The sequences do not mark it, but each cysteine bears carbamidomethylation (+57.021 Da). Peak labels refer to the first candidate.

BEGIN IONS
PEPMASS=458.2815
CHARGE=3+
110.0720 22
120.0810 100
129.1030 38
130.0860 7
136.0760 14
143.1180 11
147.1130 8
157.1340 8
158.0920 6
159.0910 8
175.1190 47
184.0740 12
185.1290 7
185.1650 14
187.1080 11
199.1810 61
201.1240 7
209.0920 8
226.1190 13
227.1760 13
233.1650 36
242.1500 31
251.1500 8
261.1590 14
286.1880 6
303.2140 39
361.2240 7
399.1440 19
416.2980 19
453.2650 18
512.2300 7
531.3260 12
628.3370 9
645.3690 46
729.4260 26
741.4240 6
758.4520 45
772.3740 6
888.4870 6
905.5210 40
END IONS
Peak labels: 120.0810 = immonium F, 157.1340 = internal IA-CO, 158.0920 = y1-NH3, 175.1190 = y1, 185.1290 = internal IA, 199.1810 = a2, 227.1760 = b2, 233.1650 = internal LF-CO, 242.1500 = internal IAG, 261.1590 = internal LF, 286.1880 = y2-NH3, 303.2140 = y2, 416.2980 = y3, 453.2650 = y7++, 531.3260 = y4, 628.3370 = y5-NH3, 645.3690 = y5, 741.4240 = y6-NH3, 758.4520 = y6, 888.4870 = y7-NH3, 905.5210 = y7
Match: IIAGLFLNDLKR, probability 0.99
Modifications: none; Error: -0.8 ppm; From protein: Kinase (NCU06315, V5IMA3); Protein positions: 248-259; Taxon: Neurospora crassa; Precursor neutral mass: 1371.823 Da; Order not fixed by the main ion series: A3-L5

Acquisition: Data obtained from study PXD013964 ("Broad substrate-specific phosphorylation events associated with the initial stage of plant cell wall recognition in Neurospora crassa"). In terms of species, the sample is from Neurospora crassa. The sample: strain: FGSC 2489; genotype: wild type; medium: Vogel's salts, pre-grown on 2% sucrose; treatment: D-galacturonic acid + L-rhamnose; dose: 1 mM each; time: 2 minute. Proteolysis was carried out with trypsin. The instrument used was Q Exactive.